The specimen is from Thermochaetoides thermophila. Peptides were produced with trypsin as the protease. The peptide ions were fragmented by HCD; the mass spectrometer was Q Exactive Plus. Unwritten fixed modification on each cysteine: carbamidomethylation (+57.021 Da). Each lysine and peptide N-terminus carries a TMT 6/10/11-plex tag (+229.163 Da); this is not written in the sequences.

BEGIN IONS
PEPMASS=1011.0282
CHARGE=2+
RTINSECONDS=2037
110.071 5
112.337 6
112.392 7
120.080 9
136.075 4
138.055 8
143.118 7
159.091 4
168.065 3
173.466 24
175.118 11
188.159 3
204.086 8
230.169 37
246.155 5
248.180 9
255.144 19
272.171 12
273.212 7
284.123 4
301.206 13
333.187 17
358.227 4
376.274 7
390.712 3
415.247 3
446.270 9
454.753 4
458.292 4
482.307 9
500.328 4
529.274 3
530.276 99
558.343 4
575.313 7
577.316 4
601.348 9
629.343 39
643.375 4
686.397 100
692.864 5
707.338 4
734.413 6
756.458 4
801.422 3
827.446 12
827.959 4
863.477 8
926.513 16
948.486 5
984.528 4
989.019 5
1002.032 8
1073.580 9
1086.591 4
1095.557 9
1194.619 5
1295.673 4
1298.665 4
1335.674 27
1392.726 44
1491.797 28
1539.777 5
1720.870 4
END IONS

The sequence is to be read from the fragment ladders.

With m/z 1011.0282 and charge 2+, the precursor has a neutral mass of 2020.042 Da.

From a start of water plus a proton (19.018), the y ions read from the C-terminal end:
y1 175.118: +156.100 = R
y2 272.171: +97.053 = P
y4 482.307: +210.136 = possibly L/I + P (order not shown)
y6 686.397: +204.090 = possibly F + G (order not shown)
y7 801.422: +115.025 = D
y8 948.486: +147.064 = F
y9 1095.557: +147.071 = F
y10 1194.619: +99.062 = V
y11 1295.673: +101.054 = T
y13 1491.797: +196.124 = possibly P + V (order not shown)
y? 1720.870: +229.073 = possibly D + N (order not shown)
Last y -> MH+ (whole peptide): 300.18 = A with the terminal +229.16

For the b series, read from the N-terminus and start from a proton (1.007):
b1 301.206: +300.199 = A with the terminal +229.16
b2 358.227: +57.021 = G
b3 415.247: +57.020 = G
b4 530.276: +115.029 = D
b5 629.343: +99.067 = V
b7 827.446: +198.103 = possibly P + T (order not shown)
b8 926.513: +99.067 = V
b9 1073.580: +147.067 = F
b11 1335.674: +262.094 = possibly D + F, or M + M (order not shown)
b13 1539.777: +204.103 = possibly F + G (order not shown)

From b 629.343, y 1295.673 and the neutral mass: 97.04 = P

Together the steps give AGGDVPTVFFD(204.103 Da)(210.136 Da)PR, with each open stretch written as its mass.

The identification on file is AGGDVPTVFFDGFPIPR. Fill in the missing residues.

204.103 Da is GF, whose residues add up to 204.090.
210.136 Da is PI, whose residues add up to 210.137.
The peptide's calculated mass is 2020.062 Da.

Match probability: 90%
Peak annotations:
120.080 → immonium F
175.118 → y1
230.169 → intact tag
255.144 → y2-NH3
272.171 → y2
273.212 → a1
301.206 → b1
358.227 → b2
415.247 → b3
482.307 → y4
530.276 → b4
601.348 → a5
629.343 → b5
686.397 → y6
707.338 → internal-PTVFFD
801.422 → y7
827.446 → b7
926.513 → b8
948.486 → y8
1002.032 → prec-H2O²⁺
1073.580 → b9
1095.557 → y9
1194.619 → y10
1295.673 → y11
1335.674 → b11
1491.797 → y13
1539.777 → b13
1720.870 → y16